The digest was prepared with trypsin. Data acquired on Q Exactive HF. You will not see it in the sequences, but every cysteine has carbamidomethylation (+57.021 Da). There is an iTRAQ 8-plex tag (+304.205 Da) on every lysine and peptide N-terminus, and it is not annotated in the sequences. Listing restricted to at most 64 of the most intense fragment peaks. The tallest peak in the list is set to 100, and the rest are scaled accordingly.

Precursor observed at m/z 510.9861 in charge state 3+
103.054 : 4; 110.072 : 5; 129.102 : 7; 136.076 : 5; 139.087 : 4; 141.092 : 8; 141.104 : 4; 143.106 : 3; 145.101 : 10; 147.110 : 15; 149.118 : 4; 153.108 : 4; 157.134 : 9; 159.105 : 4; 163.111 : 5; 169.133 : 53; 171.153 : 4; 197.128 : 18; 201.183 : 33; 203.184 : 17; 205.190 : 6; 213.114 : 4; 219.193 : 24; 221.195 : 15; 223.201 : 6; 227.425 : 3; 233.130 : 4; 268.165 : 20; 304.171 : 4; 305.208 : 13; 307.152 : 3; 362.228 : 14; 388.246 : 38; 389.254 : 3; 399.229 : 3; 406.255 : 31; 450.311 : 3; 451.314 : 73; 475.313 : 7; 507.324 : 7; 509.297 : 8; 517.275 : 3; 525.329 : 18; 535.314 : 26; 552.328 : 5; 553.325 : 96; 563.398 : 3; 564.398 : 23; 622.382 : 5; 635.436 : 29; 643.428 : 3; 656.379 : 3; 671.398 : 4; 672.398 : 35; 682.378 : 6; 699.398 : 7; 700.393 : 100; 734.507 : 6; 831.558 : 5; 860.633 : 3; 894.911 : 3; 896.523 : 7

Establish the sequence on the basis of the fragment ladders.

A neutral mass of 1529.936 Da follows from the precursor at m/z 510.9861 with charge 3+.

y series, reading in from the C-terminus, initial value water plus a proton (19.018):
y1 451.314: +432.296 = K(+304.21)
y2 564.398: +113.084 = L/I
y3 635.436: +71.038 = A
y4 734.507: +99.071 = V
y5 831.558: +97.051 = P
Beyond the last y ion, up to the whole peptide (MH+): 699.39 = residues not identified by this step

For the b series, read from the N-terminus and start from a proton (1.007):
b1 406.255: +405.248 = T with the terminal +304.21
b2 553.325: +147.070 = F
b3 700.393: +147.068 = F
b5 896.523: +196.130 = a mass that would fit P + V
MH+ minus water minus the last b ion: 616.41 = residues not identified by this step

TFFPVALK is the matched peptide, and its calculated mass is 1529.943 Da. The ladders do not distinguish L from I.

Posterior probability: 0.99
Ion assignments: PV-CO internal 169.13; PV internal 197.13; PVA internal 268.17; b1 406.26; y1 451.31; a2 525.33; b2-H2O 535.31; b2 553.33; y2 564.40; y3 635.44; a3 672.40; b3-H2O 682.38; b3 700.39; y4 734.51; y5 831.56; b5 896.52